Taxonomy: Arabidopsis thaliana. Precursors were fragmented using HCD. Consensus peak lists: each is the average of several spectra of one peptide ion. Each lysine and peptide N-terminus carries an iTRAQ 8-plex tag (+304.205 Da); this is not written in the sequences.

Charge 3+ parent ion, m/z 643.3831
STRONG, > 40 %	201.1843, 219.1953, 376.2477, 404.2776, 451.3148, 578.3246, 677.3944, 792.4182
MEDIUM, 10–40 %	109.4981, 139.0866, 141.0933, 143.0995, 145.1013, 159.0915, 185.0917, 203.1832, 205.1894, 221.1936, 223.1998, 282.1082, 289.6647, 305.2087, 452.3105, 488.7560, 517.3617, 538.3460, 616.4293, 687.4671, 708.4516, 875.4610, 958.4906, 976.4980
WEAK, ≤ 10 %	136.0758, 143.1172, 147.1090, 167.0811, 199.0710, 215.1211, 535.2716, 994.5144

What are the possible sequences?
AMAVDTTILGLSK (almost certain)

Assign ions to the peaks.
305.2087: whole tag | 376.2477: b1 | 451.3148: y1 | 452.3105: y1+i | 538.3460: y2 | 578.3246: b3 | 677.3944: b4 | 708.4516: y4 | 792.4182: b5 | 875.4610: b6-18 | 976.4980: b7-18 | 994.5144: b7

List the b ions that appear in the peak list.
b1, b3, b4, b5 and b7.

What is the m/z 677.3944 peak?
Ion: b4. m/z: 677.3944. Corresponds to the first 4 residues (AMAV), charge 1+.

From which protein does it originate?
Glucose-1-phosphate adenylyltransferase large subunit 1, chloroplastic (ADG2, P55229), residues 279 to 291.